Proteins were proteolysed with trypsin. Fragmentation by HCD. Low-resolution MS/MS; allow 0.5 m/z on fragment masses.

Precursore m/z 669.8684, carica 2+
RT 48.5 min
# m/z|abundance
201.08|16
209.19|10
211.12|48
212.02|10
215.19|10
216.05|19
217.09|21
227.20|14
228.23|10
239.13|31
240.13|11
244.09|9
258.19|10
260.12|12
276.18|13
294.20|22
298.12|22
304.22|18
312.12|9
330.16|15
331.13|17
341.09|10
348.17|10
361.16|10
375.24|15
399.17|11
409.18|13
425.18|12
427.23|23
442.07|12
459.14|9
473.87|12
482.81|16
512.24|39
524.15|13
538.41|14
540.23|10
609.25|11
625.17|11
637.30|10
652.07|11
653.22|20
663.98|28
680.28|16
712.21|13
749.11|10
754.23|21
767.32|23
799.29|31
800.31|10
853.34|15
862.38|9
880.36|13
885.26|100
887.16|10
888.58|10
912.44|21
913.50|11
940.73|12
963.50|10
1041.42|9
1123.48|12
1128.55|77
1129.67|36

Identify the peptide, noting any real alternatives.
PISELSSLHVEK [confident, 99%]

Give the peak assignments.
{"b2": 211.12, "y2": 276.18, "b3": 298.12, "y3": 375.24, "a4": 399.17, "b4-H2O": 409.18, "b4": 427.23, "y4": 512.24, "b5": 540.23, "b6-H2O": 609.25, "y7": 799.29, "y7 isotope": 800.31, "y8": 912.44, "y8 isotope": 913.50, "y9": 1041.42, "y10": 1128.55, "y10 isotope": 1129.67}

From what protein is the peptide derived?
Small ribosomal subunit protein bS1 homolog (ypfD, P38494), residues 45 to 56.

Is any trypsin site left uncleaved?
No missed sites.